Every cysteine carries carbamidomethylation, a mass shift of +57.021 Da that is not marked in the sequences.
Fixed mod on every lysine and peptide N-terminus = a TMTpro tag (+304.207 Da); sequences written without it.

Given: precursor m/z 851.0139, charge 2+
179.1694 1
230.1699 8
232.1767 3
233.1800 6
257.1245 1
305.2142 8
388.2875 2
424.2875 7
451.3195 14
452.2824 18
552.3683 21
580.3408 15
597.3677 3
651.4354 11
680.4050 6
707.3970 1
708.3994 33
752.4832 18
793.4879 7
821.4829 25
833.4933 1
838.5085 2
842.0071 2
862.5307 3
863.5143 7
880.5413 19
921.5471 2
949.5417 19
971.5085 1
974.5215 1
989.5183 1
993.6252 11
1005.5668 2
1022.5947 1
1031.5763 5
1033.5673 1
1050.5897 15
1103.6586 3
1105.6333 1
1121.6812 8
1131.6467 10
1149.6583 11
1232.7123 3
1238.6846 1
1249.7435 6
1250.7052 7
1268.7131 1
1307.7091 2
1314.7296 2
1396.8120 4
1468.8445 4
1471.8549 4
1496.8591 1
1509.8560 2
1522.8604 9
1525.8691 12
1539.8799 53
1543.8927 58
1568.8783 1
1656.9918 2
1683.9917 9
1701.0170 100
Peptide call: FQQIQTVTK
Certainty: 0.99
Lower-ranked matches: none
Modified residues: only the fixed ones
Monoisotopic mass: 1700.0118 Da
Error: +0.8 ppm
Bonds covered: 8 of 8
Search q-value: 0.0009
Precursor neutral mass: 1700.013 Da
Cleavage: one end was not made by the enzyme
Residues whose order the peaks leave open: none
Assigned peaks:
mz,ion
451.3195,y1
552.3683,y2
651.4354,y3
752.4832,y4
880.5413,y5
993.6252,y6
1121.6812,y7
1249.7435,y8
452.2824,b1
580.3408,b2
708.3994,b3
821.4829,b4
949.5417,b5
1050.5897,b6
1149.6583,b7
1250.7052,b8
862.5307,y5-H2O
863.5143,y5-NH3
1033.5673,b6-NH3
1131.6467,b7-H2O
424.2875,a1
680.4050,a3
793.4879,a4
921.5471,a5
1022.5947,a6
842.0071,p-H2O²⁺
1701.0170,p
257.1245,internal-QQ
305.2142,cleaved tag

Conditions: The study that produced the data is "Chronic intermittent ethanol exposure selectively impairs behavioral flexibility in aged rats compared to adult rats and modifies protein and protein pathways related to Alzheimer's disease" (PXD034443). The biological material was derived from Rattus norvegicus. Sample details: material: hippocampus; time: aged (70 weeks old at start); tmt mix: ethanol gavage and water gavage rats; fraction: 15. Cleavage enzyme: trypsin. The instrument in this experiment was Q Exactive HF.